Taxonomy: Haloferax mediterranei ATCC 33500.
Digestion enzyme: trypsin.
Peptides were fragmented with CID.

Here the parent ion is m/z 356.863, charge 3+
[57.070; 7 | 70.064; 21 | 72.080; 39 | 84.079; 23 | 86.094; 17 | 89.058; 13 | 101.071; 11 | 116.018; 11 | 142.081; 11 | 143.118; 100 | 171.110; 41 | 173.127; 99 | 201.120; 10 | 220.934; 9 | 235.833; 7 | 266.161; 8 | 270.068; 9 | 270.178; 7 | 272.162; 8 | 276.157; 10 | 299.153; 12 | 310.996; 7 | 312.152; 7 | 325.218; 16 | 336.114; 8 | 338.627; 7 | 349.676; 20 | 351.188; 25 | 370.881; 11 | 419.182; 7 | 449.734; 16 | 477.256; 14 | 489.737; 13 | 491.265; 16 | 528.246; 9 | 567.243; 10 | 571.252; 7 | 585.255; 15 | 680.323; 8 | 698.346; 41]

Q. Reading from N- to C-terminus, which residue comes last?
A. Lysine [K].

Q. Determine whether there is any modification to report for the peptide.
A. No modifications to list.

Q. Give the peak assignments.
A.
- y4, 528.25
- y5 +G, 585.26
- y6 +L, 698.35
- y6^2, 349.68
- y8^2 +TV, 449.73
- b2 +AV, 171.11
- b3 +T, 272.16
- y2-H2O, 266.16
- y5-H2O, 567.24
- a2, 143.12
- parent-NH3^3, 351.19
- V immonium, 72.08
- K-NH3 immonium, 84.08
- L/I immonium, 86.09

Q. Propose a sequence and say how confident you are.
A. AVTVLGEDHK
Probability: 99%